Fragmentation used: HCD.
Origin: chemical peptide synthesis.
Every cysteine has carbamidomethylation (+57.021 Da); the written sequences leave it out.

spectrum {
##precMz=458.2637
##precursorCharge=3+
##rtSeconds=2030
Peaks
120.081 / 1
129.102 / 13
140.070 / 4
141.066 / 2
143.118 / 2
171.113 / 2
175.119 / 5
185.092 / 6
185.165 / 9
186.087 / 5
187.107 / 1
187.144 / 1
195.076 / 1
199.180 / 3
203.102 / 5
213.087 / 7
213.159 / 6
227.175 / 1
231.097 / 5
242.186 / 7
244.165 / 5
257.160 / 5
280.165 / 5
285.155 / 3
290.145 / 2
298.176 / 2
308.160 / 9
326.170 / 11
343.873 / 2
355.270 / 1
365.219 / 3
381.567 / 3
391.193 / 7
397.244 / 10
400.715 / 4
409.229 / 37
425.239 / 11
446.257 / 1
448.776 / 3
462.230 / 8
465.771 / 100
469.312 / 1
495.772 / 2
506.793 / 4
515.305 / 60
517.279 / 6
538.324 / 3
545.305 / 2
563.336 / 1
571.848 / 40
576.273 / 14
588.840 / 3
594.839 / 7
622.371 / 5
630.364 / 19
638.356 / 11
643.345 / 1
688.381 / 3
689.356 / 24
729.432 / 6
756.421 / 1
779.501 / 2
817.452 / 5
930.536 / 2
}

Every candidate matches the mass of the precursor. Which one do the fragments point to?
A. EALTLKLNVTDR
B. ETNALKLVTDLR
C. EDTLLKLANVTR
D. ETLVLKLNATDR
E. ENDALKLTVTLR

D = ETLVLKLNATDR.

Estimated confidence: very strong
Interpreted peaks: [(175.119, "y1"), (185.165, "int(LV-CO)"), (186.087, "int(NA)"), (203.102, "a2"), (213.087, "b2-H2O"), (213.159, "int(LV)"), (231.097, "b2"), (242.186, "int(LK)"), (290.145, "y2"), (326.170, "b3-H2O"), (343.873, "y9+++"), (355.270, "int(LKL)"), (381.567, "y10+++"), (391.193, "y3"), (400.715, "y7-NH3++"), (409.229, "y7++"), (425.239, "b4-H2O"), (462.230, "y4"), (465.771, "y8++"), (469.312, "int(LKLN)"), (506.793, "y9-NH3++"), (515.305, "y9++"), (538.324, "b5-H2O"), (563.336, "y10-NH3++"), (571.848, "y10++"), (576.273, "y5"), (622.371, "y11++"), (689.356, "y6"), (779.501, "b7-H2O"), (817.452, "y7"), (930.536, "y8")]